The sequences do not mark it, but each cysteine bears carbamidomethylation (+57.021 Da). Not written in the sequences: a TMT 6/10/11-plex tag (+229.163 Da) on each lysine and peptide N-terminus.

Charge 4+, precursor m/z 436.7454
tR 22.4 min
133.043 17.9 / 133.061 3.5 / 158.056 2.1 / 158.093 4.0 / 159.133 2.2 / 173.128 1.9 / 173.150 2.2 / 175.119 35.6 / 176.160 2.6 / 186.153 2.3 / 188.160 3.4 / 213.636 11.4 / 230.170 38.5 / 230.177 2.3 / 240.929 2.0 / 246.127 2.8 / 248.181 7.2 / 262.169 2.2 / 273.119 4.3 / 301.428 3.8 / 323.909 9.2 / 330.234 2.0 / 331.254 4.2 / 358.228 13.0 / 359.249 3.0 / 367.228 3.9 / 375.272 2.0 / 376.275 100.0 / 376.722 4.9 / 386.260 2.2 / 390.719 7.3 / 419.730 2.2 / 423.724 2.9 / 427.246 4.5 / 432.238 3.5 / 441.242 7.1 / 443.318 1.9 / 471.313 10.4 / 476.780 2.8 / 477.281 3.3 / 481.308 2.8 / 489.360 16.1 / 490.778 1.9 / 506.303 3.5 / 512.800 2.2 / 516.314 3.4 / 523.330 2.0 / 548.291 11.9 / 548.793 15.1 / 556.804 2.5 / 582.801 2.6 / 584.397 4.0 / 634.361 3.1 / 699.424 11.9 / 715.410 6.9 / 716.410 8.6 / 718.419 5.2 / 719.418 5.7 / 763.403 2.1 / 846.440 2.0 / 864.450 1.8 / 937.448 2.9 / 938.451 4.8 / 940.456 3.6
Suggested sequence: HRQETVDCLK
Confidence: secure, 99%
Monoisotopic mass: 1742.9503 Da
Mass error: +1.2 ppm
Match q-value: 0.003
Measured neutral mass: 1742.952 Da
Order not shown by the fragments: Q3-E4
Interpreted peaks:
133.043 17.9 C(cam) immonium / 133.061 3.5 n/a / 158.056 2.1 n/a / 158.093 4.0 n/a / 159.133 2.2 n/a / 173.128 1.9 n/a / 173.150 2.2 n/a / 175.119 35.6 n/a / 176.160 2.6 n/a / 186.153 2.3 n/a / 188.160 3.4 n/a / 213.636 11.4 n/a / 230.170 38.5 whole tag / 230.177 2.3 n/a / 240.929 2.0 n/a / 246.127 2.8 n/a / 248.181 7.2 n/a / 262.169 2.2 b2 2+ / 273.119 4.3 n/a / 301.428 3.8 n/a / 323.909 9.2 n/a / 330.234 2.0 n/a / 331.254 4.2 n/a / 358.228 13.0 n/a / 359.249 3.0 y1-NH3 / 367.228 3.9 b1 / 375.272 2.0 n/a / 376.275 100.0 y1 / 376.722 4.9 n/a / 386.260 2.2 n/a / 390.719 7.3 b4 2+ / 419.730 2.2 n/a / 423.724 2.9 n/a / 427.246 4.5 n/a / 432.238 3.5 n/a / 441.242 7.1 b5 2+ / 443.318 1.9 n/a / 471.313 10.4 n/a / 476.780 2.8 n/a / 477.281 3.3 n/a / 481.308 2.8 n/a / 489.360 16.1 y2 / 490.778 1.9 b6 2+ / 506.303 3.5 b2-NH3 / 512.800 2.2 n/a / 516.314 3.4 n/a / 523.330 2.0 b2 / 548.291 11.9 b7 2+ / 548.793 15.1 b7 2+ 13C / 556.804 2.5 n/a / 582.801 2.6 n/a / 584.397 4.0 n/a / 634.361 3.1 b3-NH3 / 699.424 11.9 n/a / 715.410 6.9 n/a / 716.410 8.6 n/a / 718.419 5.2 n/a / 719.418 5.7 n/a / 763.403 2.1 b4-NH3 / 846.440 2.0 n/a / 864.450 1.8 b5-NH3 / 937.448 2.9 n/a / 938.451 4.8 n/a / 940.456 3.6 n/a

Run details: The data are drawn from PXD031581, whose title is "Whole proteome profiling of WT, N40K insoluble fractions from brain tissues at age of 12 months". Material from Mus musculus was analysed. Sample details: run type: fraction series; material: hippocampus; time: 12 months of age; extract: RIPA-insoluble fraction (8 M urea, 2% SDS); tmt mix: wild type and N40K transgenic; fraction: 35. The peptides result from digestion with trypsin. Instrument: Q Exactive HF, HCD.